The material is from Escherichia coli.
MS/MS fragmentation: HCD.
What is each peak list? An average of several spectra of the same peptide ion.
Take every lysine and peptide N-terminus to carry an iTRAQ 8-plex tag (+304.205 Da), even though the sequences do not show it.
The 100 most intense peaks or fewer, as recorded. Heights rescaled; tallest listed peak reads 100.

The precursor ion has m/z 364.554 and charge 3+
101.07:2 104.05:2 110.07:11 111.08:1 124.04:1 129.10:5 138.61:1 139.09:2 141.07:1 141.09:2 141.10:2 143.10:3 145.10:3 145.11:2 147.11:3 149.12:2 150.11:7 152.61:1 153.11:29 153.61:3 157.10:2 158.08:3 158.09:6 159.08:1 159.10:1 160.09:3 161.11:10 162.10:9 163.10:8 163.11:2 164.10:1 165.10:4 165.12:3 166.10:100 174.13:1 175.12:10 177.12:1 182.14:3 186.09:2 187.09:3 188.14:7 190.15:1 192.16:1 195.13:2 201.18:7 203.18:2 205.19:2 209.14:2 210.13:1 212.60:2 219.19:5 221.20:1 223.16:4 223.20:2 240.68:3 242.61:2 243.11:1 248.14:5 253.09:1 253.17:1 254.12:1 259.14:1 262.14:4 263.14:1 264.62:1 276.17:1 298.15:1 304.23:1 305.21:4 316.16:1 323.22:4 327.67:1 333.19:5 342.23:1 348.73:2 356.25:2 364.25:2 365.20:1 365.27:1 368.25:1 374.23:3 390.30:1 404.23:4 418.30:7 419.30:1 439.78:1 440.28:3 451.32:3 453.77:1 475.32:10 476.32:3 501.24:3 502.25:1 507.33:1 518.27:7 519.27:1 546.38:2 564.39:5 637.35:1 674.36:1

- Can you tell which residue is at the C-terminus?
  The residue is arginine (R).

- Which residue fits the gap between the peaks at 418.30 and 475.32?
  The residue matching the gap of 57.02 is glycine (G), residue mass 57.02.

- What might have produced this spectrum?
  LGVNAGTR
Assignment confidence: 99%

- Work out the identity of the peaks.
  158.09 = y1-NH3; 175.12 = y1; 259.14 = y2-NH3; 276.17 = y2; 305.21 = intact tag; 316.16 = y3-NH3; 333.19 = y3; 390.30 = a1; 404.23 = y4; 418.30 = b1; 419.30 = b1 isotope; 475.32 = b2; 476.32 = b2 isotope; 501.24 = y5-NH3; 502.25 = y5-NH3 isotope; 518.27 = y5; 519.27 = y5 isotope; 674.36 = y7

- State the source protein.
  NADH-quinone oxidoreductase subunit G (nuoG, P33602), residues 850 to 857.